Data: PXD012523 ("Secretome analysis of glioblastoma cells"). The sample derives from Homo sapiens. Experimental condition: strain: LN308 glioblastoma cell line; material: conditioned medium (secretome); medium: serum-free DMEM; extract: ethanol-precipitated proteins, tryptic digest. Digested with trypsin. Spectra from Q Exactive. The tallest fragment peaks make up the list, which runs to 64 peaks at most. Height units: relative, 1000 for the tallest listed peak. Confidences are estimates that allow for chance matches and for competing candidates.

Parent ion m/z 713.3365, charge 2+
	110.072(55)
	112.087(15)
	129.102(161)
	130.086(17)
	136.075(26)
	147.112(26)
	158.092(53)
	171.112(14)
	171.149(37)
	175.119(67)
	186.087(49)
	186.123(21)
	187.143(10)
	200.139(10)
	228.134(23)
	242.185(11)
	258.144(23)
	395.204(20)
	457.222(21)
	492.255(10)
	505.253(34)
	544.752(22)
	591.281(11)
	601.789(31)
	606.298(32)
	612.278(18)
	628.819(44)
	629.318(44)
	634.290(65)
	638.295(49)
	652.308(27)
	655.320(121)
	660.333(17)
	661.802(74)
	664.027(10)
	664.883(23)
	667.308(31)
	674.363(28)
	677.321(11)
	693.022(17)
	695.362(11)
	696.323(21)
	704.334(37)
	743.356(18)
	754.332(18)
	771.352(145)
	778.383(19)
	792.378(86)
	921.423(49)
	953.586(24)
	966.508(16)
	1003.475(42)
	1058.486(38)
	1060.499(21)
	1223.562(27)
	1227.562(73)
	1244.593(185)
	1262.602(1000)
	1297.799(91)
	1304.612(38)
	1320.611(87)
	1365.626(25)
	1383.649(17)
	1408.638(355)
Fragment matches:
110.07: imm. H
112.09: imm. R-NH3
136.08: imm. Y
158.09: a2
186.09: b2
395.20: y3
505.25: b4
544.75: b9^2
606.30: a5
612.28: y9-NH3^2
634.29: b5
638.30: y5-NH3
655.32: y5
704.33: precursor-H2O^2
743.36: a6
754.33: b6-NH3
771.35: b6
792.38: y6
921.42: y7
1060.50: y8-NH3
1223.56: y9-NH3
1227.56: b10-NH3
1244.59: b10
Candidate: [+57.0215]-GAYREHPYGRY, probability 70% / none of these, probability 30%
Observed mass: 1424.658 Da